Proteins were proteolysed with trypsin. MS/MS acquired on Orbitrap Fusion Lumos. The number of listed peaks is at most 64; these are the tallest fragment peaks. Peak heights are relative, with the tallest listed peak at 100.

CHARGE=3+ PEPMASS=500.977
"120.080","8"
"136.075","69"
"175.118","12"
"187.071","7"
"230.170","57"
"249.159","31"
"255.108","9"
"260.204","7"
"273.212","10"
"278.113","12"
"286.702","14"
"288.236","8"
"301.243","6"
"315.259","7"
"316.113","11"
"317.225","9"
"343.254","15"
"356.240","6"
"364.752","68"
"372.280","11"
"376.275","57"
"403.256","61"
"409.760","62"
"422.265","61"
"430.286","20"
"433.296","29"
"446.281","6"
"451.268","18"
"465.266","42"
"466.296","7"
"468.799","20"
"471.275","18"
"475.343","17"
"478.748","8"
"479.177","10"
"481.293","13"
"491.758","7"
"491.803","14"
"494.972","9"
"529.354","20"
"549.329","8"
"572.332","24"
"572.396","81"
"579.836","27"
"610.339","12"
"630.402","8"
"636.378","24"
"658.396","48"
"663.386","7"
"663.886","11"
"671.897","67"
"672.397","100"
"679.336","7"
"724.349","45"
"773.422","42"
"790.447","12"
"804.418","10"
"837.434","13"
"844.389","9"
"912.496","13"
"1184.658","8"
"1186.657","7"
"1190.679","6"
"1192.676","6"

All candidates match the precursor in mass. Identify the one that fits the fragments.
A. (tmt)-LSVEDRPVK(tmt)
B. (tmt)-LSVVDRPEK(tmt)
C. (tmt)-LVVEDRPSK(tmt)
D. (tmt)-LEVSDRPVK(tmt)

A fits best. The b and y ions that match come to 13 for A, 5 for B, 4 for C and 11 for D.

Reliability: 99%
Ion assignments:
* 572.396 = y3
* 364.752 = y4++
* 422.265 = y5++
* 376.275 = y1
* 230.170 = tag ion
* 658.396 = b4
* 465.266 = b6++
* 773.422 = b5
* 579.836 = y8++
* 529.354 = b3
* 430.286 = b2
* 475.343 = y2
* 343.254 = b1
* 286.702 = y3++
* 912.496 = b6-NH3
* 494.972 = parent-H2O+++
* 630.402 = a4
* 315.259 = a1
* 356.240 = y4-NH3++